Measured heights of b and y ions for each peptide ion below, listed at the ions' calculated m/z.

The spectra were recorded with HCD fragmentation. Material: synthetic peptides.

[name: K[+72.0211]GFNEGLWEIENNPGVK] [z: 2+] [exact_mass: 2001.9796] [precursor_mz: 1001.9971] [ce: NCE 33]
m/z  Abund  annotation
147.113  0.107  y1
246.181  0.053  y2
258.145  0.405  b2
303.203  0.081  y3
400.255  1.000  y4
405.213  0.577  b3
514.298  0.212  y5
519.256  0.145  b4
628.341  0.240  y6
648.299  0.169  b5
705.320  0.051  b6
757.384  0.388  y7
802.373  0.045  b13^2
818.404  0.064  b7
870.468  0.335  y8
999.511  0.412  y9
1004.484  0.033  b8
1133.526  0.038  b9
1185.590  0.584  y10
1246.610  0.013  b10
1298.674  0.124  y11
1355.695  0.346  y12
1484.738  0.093  y13
1489.696  0.430  b12
1598.781  0.068  y14
1745.849  0.016  y15
1802.871  0.026  y16
//

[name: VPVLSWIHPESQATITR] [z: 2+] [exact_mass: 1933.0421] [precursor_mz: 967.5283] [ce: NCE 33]
m/z  Abund  annotation
175.119  0.083  y1
197.128  0.213  b2
276.167  0.027  y2
296.197  0.126  b3
409.281  0.074  b4
490.298  0.018  y4
496.313  0.076  b5
561.336  0.017  y5
570.294  0.057  y10^2
682.392  0.101  b6
719.875  0.040  y12^2
763.392  0.044  y13^2
776.426  0.094  y7
795.476  0.089  b7
819.934  0.055  y14^2
905.469  0.045  y8
917.994  0.120  y16^2
932.535  0.112  b8
1002.521  1.000  y9
1139.580  0.735  y10
1252.664  0.326  y11
1438.744  0.138  y12
1525.776  0.243  y13
1638.860  0.058  y14
1737.928  0.031  y15
//

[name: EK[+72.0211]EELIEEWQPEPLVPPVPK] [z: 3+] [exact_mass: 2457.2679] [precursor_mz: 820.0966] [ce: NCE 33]
m/z  Abund  annotation
147.113  0.047  y1
244.166  0.169  y2
330.166  0.087  b2
423.776  0.101  y8^2
440.287  0.035  y4
459.209  0.080  b3
536.824  0.018  y10^2
537.340  1.000  y5
588.251  0.081  b4
636.408  0.060  y6
701.335  0.146  b5
749.492  0.020  y7
814.419  0.117  b6
846.545  0.285  y8
943.462  0.060  b7
975.587  0.029  y9
1072.505  0.075  b8
1072.640  0.313  y10
1258.584  0.018  b9
1386.642  0.018  b10
//

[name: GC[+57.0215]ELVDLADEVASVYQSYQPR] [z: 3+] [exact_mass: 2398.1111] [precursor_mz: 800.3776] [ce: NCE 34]
m/z  Abund  annotation
175.119  0.597  y1
218.059  0.209  b2
272.172  0.581  y2
347.102  0.228  b3
400.230  0.147  y3
460.186  0.221  b4
559.254  0.173  b5
563.294  0.143  y4
650.326  0.489  y5
778.384  0.383  y6
941.448  1.000  y7
973.430  0.143  b9
1040.516  0.187  y8
1127.548  0.427  y9
1198.585  0.249  y10
//

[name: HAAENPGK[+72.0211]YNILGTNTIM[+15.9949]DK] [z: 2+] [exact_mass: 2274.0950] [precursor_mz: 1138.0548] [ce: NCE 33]
m/z  Abund  annotation
147.113  0.111  y1
209.103  1.000  b2
280.140  0.225  b3
409.175  0.595  y3
409.183  0.595  b4
522.259  0.108  y4
523.226  0.682  b5
620.279  0.038  b6
623.307  0.092  y5
634.307  0.040  b11^2
677.300  0.084  b7
737.350  0.040  y6
838.398  0.061  y7
877.416  0.284  b8
877.429  0.284  b16^2
895.419  0.195  y8
1008.503  0.133  y9
1040.480  0.125  b9
1121.587  0.051  y10
1154.522  0.141  b10
1267.607  0.140  b11
1380.691  0.099  b12
1652.803  0.033  b15
1752.884  0.039  y15
1753.850  0.135  b16
//

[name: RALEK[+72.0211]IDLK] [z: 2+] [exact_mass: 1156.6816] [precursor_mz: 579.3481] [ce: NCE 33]
m/z  Abund  annotation
147.113  0.281  y1
228.146  0.006  b2
260.197  0.415  y2
335.698  0.066  b5^2
375.224  0.060  y3
392.240  0.009  b6^2
449.753  0.015  b7^2
470.272  0.075  b4
488.308  0.026  y4
670.388  0.145  b5
688.424  0.016  y5
783.472  0.078  b6
817.467  0.005  y6
898.499  1.000  b7
930.551  0.006  y7
1001.588  0.014  y8
1011.583  0.122  b8
//

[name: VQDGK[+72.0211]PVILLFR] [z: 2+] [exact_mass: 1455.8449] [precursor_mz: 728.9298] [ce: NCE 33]
m/z  Abund  annotation
175.119  0.130  y1
228.134  0.142  b2
322.187  0.035  y2
343.161  0.042  b3
400.183  0.020  b4
429.284  0.013  y7^2
435.271  0.043  y3
548.355  0.061  y4
600.299  0.017  b5
661.440  0.047  y5
697.352  0.004  b6
760.508  0.026  y6
857.561  1.000  y7
909.504  0.004  b8
1057.677  0.043  y8
1114.698  0.177  y9
1229.725  0.388  y10
1357.784  0.006  y11
//

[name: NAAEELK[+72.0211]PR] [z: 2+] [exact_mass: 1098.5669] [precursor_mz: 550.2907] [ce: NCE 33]
m/z  Abund  annotation
175.119  0.821  y1
272.172  0.895  y2
472.288  0.399  y3
585.372  0.682  y4
714.414  1.000  y5
843.457  0.858  y6
914.494  0.559  y7
985.531  0.074  y8
//